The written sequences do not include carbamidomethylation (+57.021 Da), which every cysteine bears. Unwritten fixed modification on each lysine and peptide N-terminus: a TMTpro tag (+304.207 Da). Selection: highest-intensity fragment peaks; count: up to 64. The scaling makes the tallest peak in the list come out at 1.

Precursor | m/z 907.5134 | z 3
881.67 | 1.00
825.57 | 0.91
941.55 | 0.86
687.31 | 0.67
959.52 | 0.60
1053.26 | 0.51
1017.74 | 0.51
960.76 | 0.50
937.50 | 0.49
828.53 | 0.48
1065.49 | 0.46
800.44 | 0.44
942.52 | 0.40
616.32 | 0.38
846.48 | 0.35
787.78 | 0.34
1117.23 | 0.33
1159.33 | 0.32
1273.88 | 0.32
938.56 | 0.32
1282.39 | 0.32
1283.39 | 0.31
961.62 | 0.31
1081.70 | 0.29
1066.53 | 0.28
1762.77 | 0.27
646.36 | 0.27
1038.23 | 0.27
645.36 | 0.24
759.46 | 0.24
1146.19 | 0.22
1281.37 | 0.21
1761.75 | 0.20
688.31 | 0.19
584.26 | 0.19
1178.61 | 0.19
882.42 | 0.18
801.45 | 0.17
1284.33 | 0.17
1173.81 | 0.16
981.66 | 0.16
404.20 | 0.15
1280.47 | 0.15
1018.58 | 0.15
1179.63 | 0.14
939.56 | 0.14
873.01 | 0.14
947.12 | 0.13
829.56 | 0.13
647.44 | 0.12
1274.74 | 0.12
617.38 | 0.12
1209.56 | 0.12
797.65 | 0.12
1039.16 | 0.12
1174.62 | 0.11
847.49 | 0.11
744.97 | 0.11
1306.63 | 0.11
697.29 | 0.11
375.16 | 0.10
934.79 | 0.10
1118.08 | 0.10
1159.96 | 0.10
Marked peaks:
375.16  y3+ +AER
616.32  y6+ +GAI
687.31  y7+ +A
800.44  y8+ +L
937.50  y9+ +H
1065.49  y10+ +Q
1178.61  y11+ +I
1306.63  y12+ +Q
797.65  y15++ +SAE
1761.75  y17+ +PA
881.67  y17++
981.66  y19++ +SI
1038.23  y20++ +L
1159.33  y22++ +LE
404.20  b1+ +V
646.36  b3+ +LE
759.46  b4+ +L
846.48  b5+ +S
959.52  b6+ +I
828.53  b13++
1017.74  b16++ +QHL
1053.26  b17++ +A
1081.70  b18++ +G
1117.23  b19++ +A
1173.81  b20++ +I
1209.56  b21++ +A
1273.88  b22++ +E
744.97  y14-H2O++
941.55  b6-H2O+
645.36  y12-NH3++ or y12-H2O++
617.38  y6+ isotope
647.44  b3+ isotope
688.31  y7+ isotope
801.45  y8+ isotope
847.49  b5+ isotope
938.56  y9+ isotope
942.52  b6-H2O+ isotope
1066.53  y10+ isotope
1179.63  y11+ isotope
Ranking:
#1 VLELSIPASAEQIQHLAGAIAER: almost certain, 99%
Chemical formula: C114[13C]7H203N31[15N]2O37; Theoretical neutral mass: 2719.5193 Da; Precursor error: -0.3 ppm; Explained intensity: 69%; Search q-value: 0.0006; From protein: Laminin subunit beta-2 (LAMB2, P55268); Residues: 1540-1562; Species: Homo sapiens; Measured neutral mass: 2719.518 Da

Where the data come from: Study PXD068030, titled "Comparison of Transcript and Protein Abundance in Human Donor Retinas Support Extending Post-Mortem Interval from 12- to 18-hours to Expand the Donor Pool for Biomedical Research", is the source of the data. The sample derives from Homo sapiens. Sample details: material: retina (macular punch inferior to fovea); mixed in multiplex: post-mortem interval 12 h and 18 h, 7 donors; fraction: high pH fraction 31% acetonitrile. Proteins were subjected to digestion with trypsin. Precursors were fragmented using CID; instrument: Orbitrap Eclipse. Fragment m/z values are accurate only to about 0.5.